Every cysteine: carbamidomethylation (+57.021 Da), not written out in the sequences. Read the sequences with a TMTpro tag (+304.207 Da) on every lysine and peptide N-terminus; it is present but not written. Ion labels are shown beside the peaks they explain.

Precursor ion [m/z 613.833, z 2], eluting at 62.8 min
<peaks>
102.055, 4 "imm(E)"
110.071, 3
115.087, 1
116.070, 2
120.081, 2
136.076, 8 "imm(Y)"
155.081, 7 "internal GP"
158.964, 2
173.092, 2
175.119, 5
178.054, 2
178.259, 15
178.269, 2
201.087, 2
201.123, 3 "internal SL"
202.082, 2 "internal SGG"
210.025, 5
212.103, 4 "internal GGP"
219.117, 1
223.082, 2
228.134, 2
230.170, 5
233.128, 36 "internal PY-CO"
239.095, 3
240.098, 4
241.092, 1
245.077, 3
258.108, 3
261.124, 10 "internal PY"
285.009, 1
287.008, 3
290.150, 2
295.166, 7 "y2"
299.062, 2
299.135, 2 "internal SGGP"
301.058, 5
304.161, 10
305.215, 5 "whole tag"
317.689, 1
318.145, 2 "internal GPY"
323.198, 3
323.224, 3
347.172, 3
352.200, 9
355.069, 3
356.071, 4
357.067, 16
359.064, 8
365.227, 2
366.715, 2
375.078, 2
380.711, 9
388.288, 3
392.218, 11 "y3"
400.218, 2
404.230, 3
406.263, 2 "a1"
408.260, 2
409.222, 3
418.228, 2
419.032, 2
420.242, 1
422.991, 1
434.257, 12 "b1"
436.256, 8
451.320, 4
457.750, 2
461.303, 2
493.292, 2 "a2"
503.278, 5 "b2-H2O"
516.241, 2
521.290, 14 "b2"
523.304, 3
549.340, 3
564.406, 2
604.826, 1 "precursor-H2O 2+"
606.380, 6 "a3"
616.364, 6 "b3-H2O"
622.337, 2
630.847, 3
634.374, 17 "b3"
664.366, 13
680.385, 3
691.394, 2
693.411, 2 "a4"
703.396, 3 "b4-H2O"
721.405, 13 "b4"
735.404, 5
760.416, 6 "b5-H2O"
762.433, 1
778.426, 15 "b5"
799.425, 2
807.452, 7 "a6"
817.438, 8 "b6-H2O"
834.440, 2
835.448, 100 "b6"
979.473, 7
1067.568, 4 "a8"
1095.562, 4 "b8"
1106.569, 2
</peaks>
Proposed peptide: ESLSGGPYL, almost certain
Calculated monoisotopic mass: 1225.6515 Da
Intensity explained: 57%
Bonds covered: 8 of 8
Observed mass: 1225.651 Da
Probably mixed in: MLDAEDIVNTPKPDER (4+), giving 175.119 y1 | 304.161 y2 | 516.241 y4 | 549.340 b2 | 664.366 b3 | 735.404 b4 | 979.473 b6

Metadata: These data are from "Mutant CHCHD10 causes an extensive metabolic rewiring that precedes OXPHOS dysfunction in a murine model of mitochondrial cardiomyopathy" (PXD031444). The sample under study is from Mus musculus. Experimental condition: material: heart. Protease for the digest: trypsin. The instrument in this experiment was Orbitrap Fusion Lumos; ions were fragmented by HCD.